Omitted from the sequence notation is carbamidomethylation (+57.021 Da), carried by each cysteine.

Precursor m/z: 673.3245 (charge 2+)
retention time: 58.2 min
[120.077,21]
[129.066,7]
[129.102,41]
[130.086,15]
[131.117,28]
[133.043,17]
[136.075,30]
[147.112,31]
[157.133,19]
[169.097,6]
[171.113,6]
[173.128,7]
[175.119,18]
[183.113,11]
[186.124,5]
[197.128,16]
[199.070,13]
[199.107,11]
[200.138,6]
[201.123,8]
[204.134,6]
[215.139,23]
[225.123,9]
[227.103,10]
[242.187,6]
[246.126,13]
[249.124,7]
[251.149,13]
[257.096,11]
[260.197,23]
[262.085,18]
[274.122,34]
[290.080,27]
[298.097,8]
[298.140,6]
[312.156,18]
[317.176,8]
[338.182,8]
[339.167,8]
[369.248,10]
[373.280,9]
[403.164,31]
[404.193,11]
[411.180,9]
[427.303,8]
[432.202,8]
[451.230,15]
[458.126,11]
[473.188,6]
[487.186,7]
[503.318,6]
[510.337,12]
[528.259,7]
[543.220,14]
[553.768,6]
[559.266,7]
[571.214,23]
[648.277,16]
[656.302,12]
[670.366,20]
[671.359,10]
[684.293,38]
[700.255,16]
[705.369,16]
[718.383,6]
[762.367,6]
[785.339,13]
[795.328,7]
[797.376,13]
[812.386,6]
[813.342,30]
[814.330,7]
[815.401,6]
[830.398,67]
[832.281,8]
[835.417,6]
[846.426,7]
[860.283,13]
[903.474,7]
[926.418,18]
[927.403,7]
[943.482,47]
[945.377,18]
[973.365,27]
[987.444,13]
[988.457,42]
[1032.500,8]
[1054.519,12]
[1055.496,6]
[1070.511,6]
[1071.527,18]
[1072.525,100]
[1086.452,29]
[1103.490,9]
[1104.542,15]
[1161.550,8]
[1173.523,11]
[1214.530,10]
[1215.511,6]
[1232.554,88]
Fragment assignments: 147.11 = y1, 260.20 = y2, 373.28 = y3, 510.34 = y4, 670.37 = y5, 830.40 = y6, 943.48 = y7, 1072.53 = y8, 1232.55 = y9, 274.12 = b2, 403.16 = b3, 973.37 = b7, 487.19 = b7^2, 1086.45 = b8, 129.10 = y1-H2O, 130.09 = y1-NH3, 242.19 = y2-H2O, 1054.52 = y8-H2O, 1055.50 = y8-NH3, 246.13 = a2, 945.38 = a7, 411.18 = internal-CHL, 458.13 = internal-CCH, 571.21 = internal-LCCH, 133.04 = C(cam) immonium
First choice: ICELCCHLLK
How sure: secure, 99%
Mods: only the fixed ones
Calculated monoisotopic mass: 1344.6352 Da
Bond coverage: 9 of 9
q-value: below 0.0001
Source protein: Uncharacterized protein (g.7093, A0A1B6FEJ7)
Residues: 98-107
Stretches of unproven order: none

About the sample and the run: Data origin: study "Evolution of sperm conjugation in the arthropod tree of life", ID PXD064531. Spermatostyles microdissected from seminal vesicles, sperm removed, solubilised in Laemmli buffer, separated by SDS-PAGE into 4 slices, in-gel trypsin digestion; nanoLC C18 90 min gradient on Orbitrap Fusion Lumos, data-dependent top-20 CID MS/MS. Experimental condition: organism: Cuerna striata; material: spermatostyles (pooled from several males); extract: SDS-PAGE gel slice, in-gel tryptic digest; fraction: gel slice 4. Peptides were produced with trypsin as the protease. Instrument of acquisition: Orbitrap Fusion Lumos.